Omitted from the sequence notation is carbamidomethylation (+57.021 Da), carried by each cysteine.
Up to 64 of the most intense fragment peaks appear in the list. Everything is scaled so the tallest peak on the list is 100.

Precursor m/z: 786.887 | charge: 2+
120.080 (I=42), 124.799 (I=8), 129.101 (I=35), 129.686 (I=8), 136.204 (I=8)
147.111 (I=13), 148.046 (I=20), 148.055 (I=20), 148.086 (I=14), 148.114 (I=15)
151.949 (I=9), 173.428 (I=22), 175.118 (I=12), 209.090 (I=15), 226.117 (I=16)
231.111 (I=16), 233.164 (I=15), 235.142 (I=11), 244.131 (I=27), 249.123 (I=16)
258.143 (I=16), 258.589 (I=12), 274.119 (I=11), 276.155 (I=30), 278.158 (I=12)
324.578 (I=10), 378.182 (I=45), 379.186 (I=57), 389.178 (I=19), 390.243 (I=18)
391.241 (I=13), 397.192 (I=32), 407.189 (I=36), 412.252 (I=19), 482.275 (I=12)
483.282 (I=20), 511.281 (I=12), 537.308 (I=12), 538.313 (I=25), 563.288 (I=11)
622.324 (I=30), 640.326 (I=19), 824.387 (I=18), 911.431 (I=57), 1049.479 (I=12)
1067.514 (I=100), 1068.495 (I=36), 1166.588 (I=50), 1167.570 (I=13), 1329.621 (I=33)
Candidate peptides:
- DKYVGVSSDSVGGFR | 0.99
Modified residues: none
Formula: C68H105N19O24
Matched intensity: 40%
Bond coverage: 8 of 14
Protein match: Clathrin interactor 1 (CLINT1, Q14677)
Position in protein: 157-171
Taxon: Homo sapiens
Residues whose order the peaks leave open: D1-K2, S8-D9, S10-F14
Peak assignments:
F immonium	120.080
y1	175.118
b2-18	226.117
b2	244.131
b3-18	389.178
b3	407.189
b5	563.288
y6	622.324
y8	824.387
y9	911.431
y11	1067.514
y12	1166.588
y13	1329.621

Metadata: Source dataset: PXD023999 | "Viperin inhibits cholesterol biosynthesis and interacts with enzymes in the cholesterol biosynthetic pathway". This one is from Homo sapiens. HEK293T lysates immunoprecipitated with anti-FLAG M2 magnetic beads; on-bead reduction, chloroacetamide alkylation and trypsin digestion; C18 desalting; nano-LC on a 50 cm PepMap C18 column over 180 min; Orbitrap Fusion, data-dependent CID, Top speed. Conditions of this sample: strain: HEK293T; material: cells; genotype: 3x-FLAG-viperin overexpression; treatment: anti-FLAG pull-down; extract: anti-FLAG immunoprecipitation. Digest: trypsin. The mass spectrometer used was Orbitrap Fusion, with HCD as the fragmentation method.